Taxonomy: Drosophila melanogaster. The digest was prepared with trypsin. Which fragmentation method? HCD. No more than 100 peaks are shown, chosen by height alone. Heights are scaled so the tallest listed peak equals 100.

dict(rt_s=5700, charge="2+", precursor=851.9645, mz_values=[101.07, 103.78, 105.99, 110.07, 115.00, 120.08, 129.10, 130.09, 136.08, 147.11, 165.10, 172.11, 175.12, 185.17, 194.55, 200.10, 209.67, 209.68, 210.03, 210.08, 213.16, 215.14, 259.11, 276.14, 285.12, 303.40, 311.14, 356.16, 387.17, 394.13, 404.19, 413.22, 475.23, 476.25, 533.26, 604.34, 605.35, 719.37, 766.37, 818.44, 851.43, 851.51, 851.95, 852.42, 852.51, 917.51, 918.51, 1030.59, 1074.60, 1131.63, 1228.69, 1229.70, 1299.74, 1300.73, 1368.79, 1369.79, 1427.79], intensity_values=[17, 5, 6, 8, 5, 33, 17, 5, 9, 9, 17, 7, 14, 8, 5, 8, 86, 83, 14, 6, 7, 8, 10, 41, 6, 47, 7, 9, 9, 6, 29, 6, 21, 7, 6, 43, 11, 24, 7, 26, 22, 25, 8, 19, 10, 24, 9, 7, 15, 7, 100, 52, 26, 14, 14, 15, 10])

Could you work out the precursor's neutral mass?
1701.914 Da, found by subtracting 1.00728 from the m/z and multiplying the difference by 2.

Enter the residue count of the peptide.
16 residues in total.

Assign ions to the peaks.
175.12,y1+
604.34,y6+
719.37,y7+
818.44,y8+
917.51,y9+
1030.59,y10+
1228.69,y12+
1299.74,y13+
1427.79,y14+
276.14,b2+
404.19,b3+
475.23,b4+
259.11,b2-NH3+
387.17,b3-NH3+
172.11,int QA-CO
185.17,int IV-CO
200.10,int QA
213.16,int IV
215.14,int TI
101.07,Q immonium
120.08,F immonium
605.35,y6+ iso1
918.51,y9+ iso1
1229.70,y12+ iso1
1300.73,y13+ iso1

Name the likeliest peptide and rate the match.
#1 FQQAPTIVVN(deam)SAGITR: 99%

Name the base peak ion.
The signal at m/z 1228.69 corresponds to y12+, namely the last 12 residues (PTIVVNSAGITR), charge 1+.

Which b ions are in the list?
b2, b3 and b4.

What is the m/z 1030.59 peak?
The signal at m/z 1030.59 is annotated y10+: the last 10 residues (IVVNSAGITR), charge 1+.